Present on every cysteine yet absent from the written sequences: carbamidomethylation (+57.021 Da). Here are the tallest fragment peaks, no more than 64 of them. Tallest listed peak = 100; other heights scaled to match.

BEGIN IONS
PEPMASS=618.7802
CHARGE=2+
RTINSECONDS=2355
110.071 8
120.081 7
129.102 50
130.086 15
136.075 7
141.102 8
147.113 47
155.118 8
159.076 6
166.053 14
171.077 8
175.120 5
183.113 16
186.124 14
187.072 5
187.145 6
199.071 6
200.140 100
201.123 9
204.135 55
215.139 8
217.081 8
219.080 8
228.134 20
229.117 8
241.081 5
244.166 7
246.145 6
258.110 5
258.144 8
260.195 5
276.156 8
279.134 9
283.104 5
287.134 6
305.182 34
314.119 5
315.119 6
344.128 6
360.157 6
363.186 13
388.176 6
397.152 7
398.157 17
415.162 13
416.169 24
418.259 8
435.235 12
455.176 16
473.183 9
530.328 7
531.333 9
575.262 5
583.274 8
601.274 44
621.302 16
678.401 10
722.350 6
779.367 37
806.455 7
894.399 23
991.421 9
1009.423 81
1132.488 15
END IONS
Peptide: NIDDGTADRPY
Est. probability: 0.99
Alternative assignments: n/a
Modified residues: none
Formula: C51H77N15O21
Monoisotopic mass: 1235.5418 Da
Matched intensity: 33%
Backbone bonds with an ion: 7 of 10
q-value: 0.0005
Protein: Large ribosomal subunit protein eL27 (rpl27, Q7ZV82)
Residues: 28-38
Taxon: Danio rerio
Cleavage: one end was not made by the enzyme
Annotation: 136.08: Imm-Y | 200.14: a2 | 228.13: b2 | 279.13: y2 | 435.24: y3 | 621.30: y5 | 722.35: y6 | 779.37: y7 | 894.40: y8 | 991.42: y9-H2O | 1009.42: y9

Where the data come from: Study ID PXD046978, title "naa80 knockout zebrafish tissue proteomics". organism=Danio rerio. Zebrafish carrying CRISPR knockout alleles of naa80, the actin N-terminal acetyltransferase, were used to test whether Naa80 acetylates actins in vivo. Skeletal muscle, heart and gut from wild-type, heterozygous and homozygous (two allele) adult fish were analysed by shotgun proteomics to read actin N-terminal acetylation status. Sample details: material: gut; genotype: wild type. The protein sample was treated with trypsin for digestion. Instrument: Orbitrap Exploris 480, HCD.